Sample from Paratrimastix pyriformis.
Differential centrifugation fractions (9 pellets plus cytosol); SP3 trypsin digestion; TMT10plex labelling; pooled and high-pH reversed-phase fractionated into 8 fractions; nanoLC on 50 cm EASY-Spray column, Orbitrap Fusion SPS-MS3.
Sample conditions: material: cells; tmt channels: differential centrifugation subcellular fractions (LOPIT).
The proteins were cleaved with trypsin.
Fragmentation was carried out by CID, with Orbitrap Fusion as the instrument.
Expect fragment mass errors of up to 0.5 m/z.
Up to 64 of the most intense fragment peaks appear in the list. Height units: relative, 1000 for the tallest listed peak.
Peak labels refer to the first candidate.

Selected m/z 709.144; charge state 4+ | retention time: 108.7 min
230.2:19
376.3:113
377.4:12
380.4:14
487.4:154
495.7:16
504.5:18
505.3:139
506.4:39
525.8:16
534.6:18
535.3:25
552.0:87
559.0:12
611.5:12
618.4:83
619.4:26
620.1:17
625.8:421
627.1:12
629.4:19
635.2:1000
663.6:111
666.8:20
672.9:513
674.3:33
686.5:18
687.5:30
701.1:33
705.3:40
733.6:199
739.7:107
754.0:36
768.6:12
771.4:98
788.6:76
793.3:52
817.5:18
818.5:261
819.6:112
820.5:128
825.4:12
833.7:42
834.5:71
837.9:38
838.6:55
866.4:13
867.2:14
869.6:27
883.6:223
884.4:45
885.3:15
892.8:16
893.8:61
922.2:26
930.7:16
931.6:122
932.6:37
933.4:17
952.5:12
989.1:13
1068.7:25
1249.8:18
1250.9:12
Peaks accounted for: {"376.3": "y(1)", "505.3": "y(2)", "618.4": "y(3)", "818.5": "y(5)", "931.6": "y(6)", "1068.7": "y(7)", "793.3": "y(11)^2+", "487.4": "b(5)^2+", "552.0": "b(6)^2+", "625.8": "b(7)^2+", "754.0": "b(9)^2+", "883.6": "b(11)^2+", "635.2": "b(12)^3+", "672.9": "b(13)^3+", "739.7": "b(15)^3+", "820.5": "b(17)^3+", "687.5": "y(4)-18", "771.4": "b(16)-18^3+ or b(16)-17^3+", "377.4": "y(1) isotope", "506.4": "y(2) isotope", "619.4": "y(3) isotope", "819.6": "y(5) isotope", "932.6": "y(6) isotope"}
Possible identities:
- (+229.16)-K(+229.16)ATVDEFPC(+57.02)C(+57.02)VHLISLEK(+229.16) [firm]
Chemical formula: C118[13C]12H212N27[15N]3O35S2 | Share of listed intensity explained: 75% | Bond coverage: 10 of 17 | Source protein: 60S ribosomal protein L10 (PAPYR_5334, A0ABQ8UHV8) | Residues: 40-57 | Precursor neutral mass: 2832.547 Da | Residues whose order the peaks leave open: K1-D5, P8-C9, C10-V11, I14-S15